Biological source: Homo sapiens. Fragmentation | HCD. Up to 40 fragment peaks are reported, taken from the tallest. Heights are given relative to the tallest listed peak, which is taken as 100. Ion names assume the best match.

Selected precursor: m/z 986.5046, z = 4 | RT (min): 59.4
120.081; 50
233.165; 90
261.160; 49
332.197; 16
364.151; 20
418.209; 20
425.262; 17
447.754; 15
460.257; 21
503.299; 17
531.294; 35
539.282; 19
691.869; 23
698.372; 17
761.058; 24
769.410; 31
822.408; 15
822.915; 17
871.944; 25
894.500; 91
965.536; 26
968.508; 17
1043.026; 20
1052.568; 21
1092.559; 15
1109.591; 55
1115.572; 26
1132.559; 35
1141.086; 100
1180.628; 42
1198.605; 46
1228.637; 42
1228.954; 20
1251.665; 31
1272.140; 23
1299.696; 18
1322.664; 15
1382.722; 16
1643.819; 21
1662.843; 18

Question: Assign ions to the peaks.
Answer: y3 +HLR 425.26; y7 894.50; y7^2+ 447.75; y8 +A 965.54; y9 +S 1052.57; y10 +G 1109.59; y11 +A 1180.63; y12 +A 1251.67; y15 +FNM 1643.82; y15^2+ 822.41; y16^2+ +V 871.94; y19^2+ +DNI 1043.03; y20^2+ +V 1092.56; y21^2+ +P 1141.09; y21^3+ 761.06; y22^2+ +D 1198.61; y23^2+ +F 1272.14; y24^2+ +T 1322.66; b2 +FI 261.16; b3 +A 332.20; b5 +GA 460.26; b6 +A 531.29; b11 1115.57; b13 +LA 1299.70; b16 +TFD 1662.84; b14-H2O^2+ 691.87; b16-H2O^2+ 822.92; a2 233.17; a6 503.30; int TFD 364.15; int PVDNI 539.28; int PTKEEL 698.37; F immonium 120.08

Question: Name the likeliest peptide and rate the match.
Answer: FIAGAAPTKEELATFDPVDNIVFNMAAGSAPMQLHLR (99%)

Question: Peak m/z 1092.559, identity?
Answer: The ion observed at m/z 1092.559 is y20^2+. It represents the last 20 residues (VDNIVFNMAAGSAPMQLHLR), charge 2+.

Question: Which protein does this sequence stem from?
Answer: Apolipoprotein M (APOM, O95445), residues 49 to 85.

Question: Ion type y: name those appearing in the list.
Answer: y3, y7, y8, y9, y10, y11, y12, y15, y16, y19, y20, y21, y22, y23 and y24.

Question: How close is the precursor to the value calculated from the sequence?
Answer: The calculated m/z comes out at 986.5025, for an error of +2.1 ppm.